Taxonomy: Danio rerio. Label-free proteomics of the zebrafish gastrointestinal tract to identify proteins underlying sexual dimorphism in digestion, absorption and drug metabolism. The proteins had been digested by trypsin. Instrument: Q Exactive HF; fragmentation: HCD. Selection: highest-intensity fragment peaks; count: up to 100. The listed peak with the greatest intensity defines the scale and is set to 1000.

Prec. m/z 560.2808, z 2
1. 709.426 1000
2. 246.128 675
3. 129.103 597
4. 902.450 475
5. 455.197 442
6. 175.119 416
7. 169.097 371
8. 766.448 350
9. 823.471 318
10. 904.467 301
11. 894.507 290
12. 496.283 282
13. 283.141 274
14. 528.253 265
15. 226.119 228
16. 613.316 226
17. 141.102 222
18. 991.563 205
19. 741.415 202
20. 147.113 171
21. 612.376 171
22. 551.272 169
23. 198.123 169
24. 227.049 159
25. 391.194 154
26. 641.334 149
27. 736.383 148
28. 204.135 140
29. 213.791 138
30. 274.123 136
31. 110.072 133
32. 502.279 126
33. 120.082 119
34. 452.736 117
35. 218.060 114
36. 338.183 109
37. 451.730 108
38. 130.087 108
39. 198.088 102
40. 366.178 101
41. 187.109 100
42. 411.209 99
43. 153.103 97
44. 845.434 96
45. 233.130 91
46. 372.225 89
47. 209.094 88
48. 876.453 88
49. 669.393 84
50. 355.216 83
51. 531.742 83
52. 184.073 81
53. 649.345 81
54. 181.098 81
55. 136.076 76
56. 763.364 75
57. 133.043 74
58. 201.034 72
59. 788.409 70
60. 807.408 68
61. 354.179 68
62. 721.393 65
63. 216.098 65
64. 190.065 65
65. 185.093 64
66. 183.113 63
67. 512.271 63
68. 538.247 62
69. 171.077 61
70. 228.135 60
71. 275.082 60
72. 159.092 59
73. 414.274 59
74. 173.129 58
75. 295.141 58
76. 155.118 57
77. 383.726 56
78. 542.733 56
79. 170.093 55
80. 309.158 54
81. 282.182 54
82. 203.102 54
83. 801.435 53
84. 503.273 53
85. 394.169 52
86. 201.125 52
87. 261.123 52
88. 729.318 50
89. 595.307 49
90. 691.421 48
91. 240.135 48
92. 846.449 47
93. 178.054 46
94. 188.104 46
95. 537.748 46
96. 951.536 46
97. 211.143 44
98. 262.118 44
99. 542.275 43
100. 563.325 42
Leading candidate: QSPASFNAAAR
Estimated confidence: 90%
Modified residues: none
Formula: C47H74N16O16
Theoretical neutral mass: 1118.5469 Da
Error: +0.2 ppm
Explained intensity: 14%
Cleavages seen: 6 of 10
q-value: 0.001
Protein's organism: Danio rerio
Peptide ends: one end was not made by the enzyme
Fragment annotation: imm F (120.082); y1 (175.119); a2 (188.104); b2-H2O (198.088); b2 (216.098); b3-H2O (295.141); b4-H2O (366.178); y9 2+ (452.736); y5 (502.279); precursor-H2O 2+ (551.272); y6 (649.345); y7 (736.383); y8 (807.408); y9 (904.467)